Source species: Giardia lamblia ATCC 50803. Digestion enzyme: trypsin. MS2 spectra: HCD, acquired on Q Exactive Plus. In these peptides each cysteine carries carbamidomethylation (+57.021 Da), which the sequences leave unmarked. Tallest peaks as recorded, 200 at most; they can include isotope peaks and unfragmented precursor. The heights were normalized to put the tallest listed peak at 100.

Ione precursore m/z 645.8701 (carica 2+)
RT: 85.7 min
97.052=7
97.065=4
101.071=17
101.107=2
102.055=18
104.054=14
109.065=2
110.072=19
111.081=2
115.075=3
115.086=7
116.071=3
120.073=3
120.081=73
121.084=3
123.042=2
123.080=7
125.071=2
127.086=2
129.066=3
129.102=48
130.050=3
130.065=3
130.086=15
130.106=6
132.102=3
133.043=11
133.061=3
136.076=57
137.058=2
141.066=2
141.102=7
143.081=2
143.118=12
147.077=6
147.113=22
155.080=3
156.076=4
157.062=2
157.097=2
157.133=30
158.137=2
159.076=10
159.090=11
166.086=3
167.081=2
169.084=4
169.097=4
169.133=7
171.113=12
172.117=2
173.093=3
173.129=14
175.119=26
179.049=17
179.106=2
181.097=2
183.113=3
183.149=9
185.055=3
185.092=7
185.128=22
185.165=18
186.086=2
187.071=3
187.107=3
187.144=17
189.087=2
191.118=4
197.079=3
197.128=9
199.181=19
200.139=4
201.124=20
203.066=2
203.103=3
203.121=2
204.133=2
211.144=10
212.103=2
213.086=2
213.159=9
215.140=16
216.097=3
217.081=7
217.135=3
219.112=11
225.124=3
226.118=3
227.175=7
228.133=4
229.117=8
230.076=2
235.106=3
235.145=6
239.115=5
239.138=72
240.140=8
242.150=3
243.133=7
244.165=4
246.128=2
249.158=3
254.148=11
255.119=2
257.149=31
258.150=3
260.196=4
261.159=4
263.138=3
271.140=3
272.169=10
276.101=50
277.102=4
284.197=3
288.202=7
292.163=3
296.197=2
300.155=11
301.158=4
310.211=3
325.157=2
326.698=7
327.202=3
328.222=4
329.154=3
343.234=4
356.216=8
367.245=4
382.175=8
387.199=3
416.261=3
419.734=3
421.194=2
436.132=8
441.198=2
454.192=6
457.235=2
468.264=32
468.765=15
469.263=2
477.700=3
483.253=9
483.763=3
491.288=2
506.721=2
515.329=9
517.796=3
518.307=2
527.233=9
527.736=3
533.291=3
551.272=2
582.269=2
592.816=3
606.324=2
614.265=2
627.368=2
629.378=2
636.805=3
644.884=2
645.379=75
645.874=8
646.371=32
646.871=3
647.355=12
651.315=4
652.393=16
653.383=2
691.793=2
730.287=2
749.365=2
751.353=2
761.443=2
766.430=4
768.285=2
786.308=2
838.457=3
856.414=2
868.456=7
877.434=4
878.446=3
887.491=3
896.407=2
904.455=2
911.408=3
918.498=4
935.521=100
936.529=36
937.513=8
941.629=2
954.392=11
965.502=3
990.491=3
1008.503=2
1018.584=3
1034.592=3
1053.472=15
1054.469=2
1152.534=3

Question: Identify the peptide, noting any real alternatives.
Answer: [Acetyl]-TIVPWHVQLR - 0.99

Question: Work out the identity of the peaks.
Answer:
101.071 Imm-Q
110.072 Imm-H
116.071 a1
159.090 Imm-W
175.119 y1
239.138 b2-H2O
240.140 b2-H2O isotope
257.149 b2
258.150 b2 isotope
288.202 y2
310.211 int(IVP)
326.698 y5²⁺
327.202 y5²⁺ isotope
328.222 a3
356.216 b3
416.261 y3
419.734 y6²⁺
468.264 y7²⁺
468.765 y7²⁺ isotope
469.263 y7²⁺ 2nd isotope
515.329 y4
517.796 y8²⁺
551.272 int(WHVQ)
652.393 y5
918.498 y7-NH3
935.521 y7
936.529 y7 isotope
1034.592 y8

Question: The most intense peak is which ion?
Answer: It is y7 at m/z 935.521: the last 7 residues (PWHVQLR), charge 1+.

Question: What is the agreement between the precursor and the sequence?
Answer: Error +0.9 ppm vs. calculated m/z 645.8695.

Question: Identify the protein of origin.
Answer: Diphthamide-ammonia ligase (GL50803_0027364, D3KGX6, Giardia intestinalis), residues 10 to 19.